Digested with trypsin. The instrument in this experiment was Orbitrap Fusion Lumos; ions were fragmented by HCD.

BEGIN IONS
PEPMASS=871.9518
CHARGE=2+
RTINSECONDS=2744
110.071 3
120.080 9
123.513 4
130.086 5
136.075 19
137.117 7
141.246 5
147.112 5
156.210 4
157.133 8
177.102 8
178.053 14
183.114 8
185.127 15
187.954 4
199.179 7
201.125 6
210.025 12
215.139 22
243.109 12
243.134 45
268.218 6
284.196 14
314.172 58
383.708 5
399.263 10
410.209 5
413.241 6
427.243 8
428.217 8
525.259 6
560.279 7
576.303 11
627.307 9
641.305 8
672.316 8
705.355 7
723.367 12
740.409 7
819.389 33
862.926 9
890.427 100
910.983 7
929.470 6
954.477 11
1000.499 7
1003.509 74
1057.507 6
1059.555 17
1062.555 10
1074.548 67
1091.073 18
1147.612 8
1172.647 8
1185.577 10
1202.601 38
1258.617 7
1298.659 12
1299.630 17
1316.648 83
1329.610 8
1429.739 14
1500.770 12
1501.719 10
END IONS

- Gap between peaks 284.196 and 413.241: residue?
  Spacing 129.045 -> glutamate (E), residue mass 129.043.

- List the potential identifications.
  {"IEAINQAIANEYEVR[Label:13C(6)15N(4)]": "confident, 99%"}

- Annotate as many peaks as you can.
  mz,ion
136.075,imm Y
185.127,y1+
215.139,a2+
243.109,int. NQ
243.134,b2+
284.196,y2+
314.172,b3+
413.241,y3+
428.217,int. EAIN
576.303,y4+
723.367,b7-NH3+
819.389,y6+
890.427,y7+
1003.509,y8+
1074.548,y9+
1185.577,y10-NH3+
1202.601,y10+
1299.630,y11-NH3+
1316.648,y11+
1429.739,y12+
1500.770,y13+

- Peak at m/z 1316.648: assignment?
  m/z 1316.648 is y11+: the last 11 residues (NQAIANEYEVR), charge 1+.